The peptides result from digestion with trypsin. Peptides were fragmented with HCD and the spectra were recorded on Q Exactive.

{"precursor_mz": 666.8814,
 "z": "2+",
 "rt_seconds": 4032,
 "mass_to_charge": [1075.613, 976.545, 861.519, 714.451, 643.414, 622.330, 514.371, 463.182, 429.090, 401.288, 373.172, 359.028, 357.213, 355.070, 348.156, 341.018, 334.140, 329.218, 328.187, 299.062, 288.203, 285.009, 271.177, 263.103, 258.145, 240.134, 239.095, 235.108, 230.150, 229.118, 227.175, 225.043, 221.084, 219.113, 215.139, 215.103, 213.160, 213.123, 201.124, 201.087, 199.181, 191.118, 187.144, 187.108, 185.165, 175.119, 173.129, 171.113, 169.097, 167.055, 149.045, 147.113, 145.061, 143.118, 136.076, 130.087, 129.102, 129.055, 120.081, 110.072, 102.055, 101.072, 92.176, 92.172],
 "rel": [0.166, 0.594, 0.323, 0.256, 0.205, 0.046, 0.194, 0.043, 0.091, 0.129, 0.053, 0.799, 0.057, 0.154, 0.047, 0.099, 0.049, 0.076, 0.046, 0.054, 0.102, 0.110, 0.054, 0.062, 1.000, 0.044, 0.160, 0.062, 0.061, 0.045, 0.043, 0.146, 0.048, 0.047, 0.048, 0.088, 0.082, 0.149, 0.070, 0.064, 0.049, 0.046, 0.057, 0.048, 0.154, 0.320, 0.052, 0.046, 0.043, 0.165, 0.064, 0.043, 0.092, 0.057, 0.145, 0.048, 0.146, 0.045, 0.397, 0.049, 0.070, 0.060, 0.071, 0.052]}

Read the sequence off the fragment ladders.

The precursor's neutral mass is 1331.748 Da, given m/z 666.8814 and charge 2+.

y ions, from the C-terminus, starting at water plus a proton (19.018):
y1 175.119: +156.101 = R
y2 288.203: +113.084 = L/I
y3 401.288: +113.085 = L/I
y4 514.371: +113.083 = L/I
y5 643.414: +129.043 = E
y6 714.451: +71.037 = A
y7 861.519: +147.068 = F
y8 976.545: +115.026 = D
y9 1075.613: +99.068 = V
From the last y ion up to MH+: 257.14 = a gap (could be E + K, or R + T, in either order)

b ladder, starting at 1.007 for a proton, read from the N-terminus:
b2 145.061: +144.054 = a gap (could be G + S, in either order)
b3 258.145: +113.084 = L/I
b4 357.213: +99.068 = V

Combined: [144.054]LVDFAELLLR. These steps give only the mass of each gap. Any L could be I.

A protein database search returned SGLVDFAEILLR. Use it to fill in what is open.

The gap of 144.054 is SG, calculated 144.053.
Peptide mass: 1331.745 Da (calculated).

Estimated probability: 0.99
Assigned peaks:
102.055  imm(E)
120.081  imm(F)
143.118  int GL-CO
145.061  b2
171.113  int GL
175.119  y1
185.165  int LV-CO
187.108  int VD-CO
191.118  int FA-CO
199.181  int IL-CO
201.087  int AE
213.160  int LV
215.103  int VD
219.113  int FA
227.175  int IL
230.150  a3
235.108  int DF-CO
240.134  b3-H2O
258.145  b3
263.103  int DF
271.177  y2-NH3
288.203  y2
328.187  int LVD
329.218  a4
334.140  int DFA
348.156  int FAE
357.213  b4
401.288  y3
463.182  int DFAE
514.371  y4
643.414  y5
714.451  y6
861.519  y7
976.545  y8
1075.613  y9